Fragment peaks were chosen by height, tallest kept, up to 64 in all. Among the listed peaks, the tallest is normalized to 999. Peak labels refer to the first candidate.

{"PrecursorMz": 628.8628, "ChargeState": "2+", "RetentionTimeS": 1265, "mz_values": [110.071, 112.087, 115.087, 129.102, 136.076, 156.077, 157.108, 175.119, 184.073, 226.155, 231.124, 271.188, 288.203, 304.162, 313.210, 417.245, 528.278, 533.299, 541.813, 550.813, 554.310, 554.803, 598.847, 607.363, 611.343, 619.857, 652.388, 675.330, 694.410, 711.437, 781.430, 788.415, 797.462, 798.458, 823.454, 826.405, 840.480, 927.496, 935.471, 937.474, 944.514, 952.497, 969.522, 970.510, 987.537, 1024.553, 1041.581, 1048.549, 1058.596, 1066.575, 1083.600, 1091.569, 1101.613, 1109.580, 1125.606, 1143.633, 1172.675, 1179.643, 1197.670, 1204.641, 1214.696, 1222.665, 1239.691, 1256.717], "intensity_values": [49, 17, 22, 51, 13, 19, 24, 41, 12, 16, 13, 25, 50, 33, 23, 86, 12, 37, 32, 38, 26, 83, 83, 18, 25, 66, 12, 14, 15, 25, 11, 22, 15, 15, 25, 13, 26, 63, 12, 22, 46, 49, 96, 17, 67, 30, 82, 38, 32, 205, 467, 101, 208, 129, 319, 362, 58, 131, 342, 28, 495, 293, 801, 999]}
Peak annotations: {"precursor": 1256.717, "y8-NH3": 1083.600, "b7": 969.522, "y3": 417.245, "b8-NH3^2+": 554.803, "precursor-H2O^2+": 619.857, "y7-NH3": 927.496, "y2": 288.203, "b7-NH3": 952.497, "y7": 944.514, "y8^2+": 550.813, "b8-H2O^2+": 554.310, "b6": 840.480, "b6-NH3": 823.454, "b5": 711.437, "b2": 313.210, "y6": 788.415, "immonium R-NH3": 112.087, "b5-NH3": 694.410, "y5": 675.330, "y4-H2O": 528.278}
Suggested sequence: RRRIEEERL [secure, 99%]
Modifications: none; Elemental formula: C51H93N21O16; Calculated monoisotopic mass: 1255.7109 Da; Bonds covered: 7 of 8; Taxon: Homo sapiens; Observed mass: 1255.711 Da; Stretches of unproven order: R8-L9

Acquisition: Organism: Homo sapiens. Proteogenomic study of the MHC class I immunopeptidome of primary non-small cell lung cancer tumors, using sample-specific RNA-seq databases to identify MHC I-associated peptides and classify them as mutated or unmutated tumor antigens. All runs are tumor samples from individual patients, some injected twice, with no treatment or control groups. Recorded for this sample: material: lung tumor tissue; clinical group: non-small cell lung carcinoma; extract: MHC class I immunoprecipitation (W6/32), eluted peptides. The peptides were measured without protease digestion. The peptides were measured on orbitrap.